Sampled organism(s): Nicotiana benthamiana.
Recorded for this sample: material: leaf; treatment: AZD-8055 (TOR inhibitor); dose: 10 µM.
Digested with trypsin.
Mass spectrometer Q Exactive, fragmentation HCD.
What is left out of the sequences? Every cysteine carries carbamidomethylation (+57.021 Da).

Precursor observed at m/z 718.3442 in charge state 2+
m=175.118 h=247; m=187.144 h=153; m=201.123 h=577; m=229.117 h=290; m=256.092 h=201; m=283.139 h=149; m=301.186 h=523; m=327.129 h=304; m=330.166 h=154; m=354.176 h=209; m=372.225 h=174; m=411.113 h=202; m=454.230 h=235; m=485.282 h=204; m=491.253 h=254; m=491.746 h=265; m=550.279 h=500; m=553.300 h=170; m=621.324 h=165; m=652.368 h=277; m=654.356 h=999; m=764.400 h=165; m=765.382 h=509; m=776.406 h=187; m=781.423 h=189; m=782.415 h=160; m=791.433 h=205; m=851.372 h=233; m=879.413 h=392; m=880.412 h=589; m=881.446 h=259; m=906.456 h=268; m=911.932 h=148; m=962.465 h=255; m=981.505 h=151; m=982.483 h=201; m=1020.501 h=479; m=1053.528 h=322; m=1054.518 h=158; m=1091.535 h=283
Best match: EGSAANDAVETMIK, probability 0.90
Modifications: none
Mass error: +5.4 ppm
Share of listed intensity explained: 17%
Neutral mass: 1434.674 Da
Order not shown by the fragments: E1-A4, A8-V9, E10-K14
Assigned peaks:
621.324 → y5
791.433 → y7
906.456 → y8
1020.501 → y9
1091.535 → y10
256.092 → b3-H2O
327.129 → b4-H2O